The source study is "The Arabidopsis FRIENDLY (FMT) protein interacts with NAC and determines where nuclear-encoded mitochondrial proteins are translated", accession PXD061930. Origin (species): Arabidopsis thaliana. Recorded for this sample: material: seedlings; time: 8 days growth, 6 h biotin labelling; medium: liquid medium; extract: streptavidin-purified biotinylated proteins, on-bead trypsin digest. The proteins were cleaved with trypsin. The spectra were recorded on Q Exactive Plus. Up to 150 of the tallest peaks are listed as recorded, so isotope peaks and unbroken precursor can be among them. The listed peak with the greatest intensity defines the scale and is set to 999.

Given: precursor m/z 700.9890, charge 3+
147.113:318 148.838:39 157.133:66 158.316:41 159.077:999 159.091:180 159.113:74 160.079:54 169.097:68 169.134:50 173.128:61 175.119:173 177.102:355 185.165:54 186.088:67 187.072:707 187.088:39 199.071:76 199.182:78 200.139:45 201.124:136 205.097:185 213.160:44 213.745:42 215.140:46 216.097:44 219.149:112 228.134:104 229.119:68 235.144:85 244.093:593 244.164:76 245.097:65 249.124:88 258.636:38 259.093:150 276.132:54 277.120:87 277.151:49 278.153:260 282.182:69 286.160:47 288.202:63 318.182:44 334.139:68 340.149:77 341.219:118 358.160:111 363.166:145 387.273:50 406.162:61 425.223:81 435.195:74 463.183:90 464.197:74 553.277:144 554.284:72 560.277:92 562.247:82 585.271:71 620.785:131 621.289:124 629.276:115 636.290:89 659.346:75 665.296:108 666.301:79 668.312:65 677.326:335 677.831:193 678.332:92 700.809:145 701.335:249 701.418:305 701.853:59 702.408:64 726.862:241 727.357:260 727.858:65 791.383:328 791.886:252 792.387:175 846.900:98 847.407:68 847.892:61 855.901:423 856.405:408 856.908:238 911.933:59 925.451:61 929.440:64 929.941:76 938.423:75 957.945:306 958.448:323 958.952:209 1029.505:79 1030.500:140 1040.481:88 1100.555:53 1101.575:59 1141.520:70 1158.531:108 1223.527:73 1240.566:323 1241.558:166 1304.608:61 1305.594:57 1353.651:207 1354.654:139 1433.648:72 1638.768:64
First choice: DAGFEEVIAEDRTDQFMK
Posterior probability: 0.99
Modifications: none
Chemical formula: C90H137N23O33S
Calculated monoisotopic mass: 2099.9470 Da
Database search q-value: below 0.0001
Measured neutral mass: 2099.945 Da
Order not fixed by the main ion series: D1-A2, R12-T13
Identified fragments:
147.113 → y1
159.077 → a2
160.079 → a2 13C
177.102 → int. GF-CO
185.165 → int. VI-CO
187.072 → b2
201.124 → int. EV-CO
205.097 → int. GF
213.160 → int. VI
216.097 → a3
229.119 → int. EV
244.093 → b3
245.097 → b3 13C
249.124 → int. FE-CO
259.093 → int. EE
277.120 → int. FE
278.153 → y2
334.139 → int. GFE
340.149 → int. EEV-H2O
358.160 → int. EEV
406.162 → int. FEE
425.223 → y3
463.183 → int. GFEE
553.277 → y4
554.284 → y4 13C
585.271 → y9++
620.785 → y10++
621.289 → y10++ 13C
668.312 → y5
677.326 → y11++
677.831 → y11++ 13C
678.332 → y11++ 13C2
726.862 → y12++
727.357 → y12++ 13C
727.858 → y12++ 13C2
791.383 → y13++
791.886 → y13++ 13C
792.387 → y13++ 13C2
846.900 → y14-H2O++
847.407 → y14-H2O++ 13C
855.901 → y14++
856.405 → y14++ 13C
856.908 → y14++ 13C2
925.451 → y7
929.440 → y15++
929.941 → y15++ 13C
957.945 → y16++
958.448 → y16++ 13C
958.952 → y16++ 13C2
1040.481 → y8
1223.527 → y10-NH3
1240.566 → y10
1241.558 → y10 13C
1353.651 → y11
1354.654 → y11 13C
1433.648 → b13